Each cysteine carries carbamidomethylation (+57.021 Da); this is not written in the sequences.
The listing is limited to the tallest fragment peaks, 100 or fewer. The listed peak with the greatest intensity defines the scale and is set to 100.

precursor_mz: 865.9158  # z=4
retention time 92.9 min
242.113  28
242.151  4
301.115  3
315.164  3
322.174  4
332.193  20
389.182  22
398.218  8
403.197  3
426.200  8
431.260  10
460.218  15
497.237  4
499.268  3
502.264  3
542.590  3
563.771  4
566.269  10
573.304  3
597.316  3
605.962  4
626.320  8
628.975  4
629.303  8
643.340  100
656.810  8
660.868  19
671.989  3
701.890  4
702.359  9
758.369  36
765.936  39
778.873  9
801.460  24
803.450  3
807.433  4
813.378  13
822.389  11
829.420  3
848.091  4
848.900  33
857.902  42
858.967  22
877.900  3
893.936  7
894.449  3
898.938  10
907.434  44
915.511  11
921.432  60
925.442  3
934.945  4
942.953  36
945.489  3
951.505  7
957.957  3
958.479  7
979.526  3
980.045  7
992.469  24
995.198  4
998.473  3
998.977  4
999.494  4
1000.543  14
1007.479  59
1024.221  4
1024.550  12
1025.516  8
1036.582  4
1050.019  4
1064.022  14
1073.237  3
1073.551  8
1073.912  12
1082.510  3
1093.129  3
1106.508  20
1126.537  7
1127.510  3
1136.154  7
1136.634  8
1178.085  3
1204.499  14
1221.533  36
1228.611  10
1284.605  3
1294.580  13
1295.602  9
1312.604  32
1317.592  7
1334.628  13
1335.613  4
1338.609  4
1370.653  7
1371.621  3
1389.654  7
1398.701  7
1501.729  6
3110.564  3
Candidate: FLHTNSTSHTWPFSAVAELIDNAYDPDVNAK (99%)
Error: -0.9 ppm; Stretches of unproven order: F1-H3, N5-T10, P12-F13, P26-D27, N29-K31
Identified fragments:
m/z 332.193: y3
m/z 431.260: y4
m/z 643.340: y6
m/z 322.174: y6++
m/z 758.369: y7
m/z 921.432: y8
m/z 992.469: y9
m/z 1106.508: y10
m/z 1221.533: y11
m/z 1334.628: y12
m/z 398.218: b3
m/z 499.268: b4
m/z 1126.537: b10
m/z 563.771: b10++
m/z 1312.604: b11
m/z 656.810: b11++
m/z 778.873: b13++
m/z 822.389: b14++
m/z 857.902: b15++
m/z 907.434: b16++
m/z 942.953: b17++
m/z 628.975: b17+++
m/z 1007.479: b18++
m/z 671.989: b18+++
m/z 1064.022: b19++
m/z 1178.085: b21++
m/z 315.164: y3-NH3
m/z 626.320: y6-NH3
m/z 1204.499: y11-NH3
m/z 1317.592: y12-NH3
m/z 1294.580: b11-H2O
m/z 1295.602: b11-NH3
m/z 813.378: b14-H2O++
m/z 848.900: b15-H2O++
m/z 898.938: b16-NH3++
m/z 998.473: b18-H2O++
m/z 998.977: b18-NH3++
m/z 1284.605: a11
m/z 242.151: internal-AVA
m/z 301.115: internal-DNA
m/z 403.197: internal-PFSA
m/z 426.200: internal-PDVN
m/z 497.237: internal-PDVNA
m/z 502.264: internal-PFSAV
m/z 573.304: internal-PFSAVA

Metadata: The sample comes from Homo sapiens. Recorded for this sample: strain: U2OS; treatment: untreated; time: 0 h; extract: His10-SUMO-2 conjugate purification (denaturing). Proteolysis was carried out with trypsin. Ion dissociation was performed by HCD.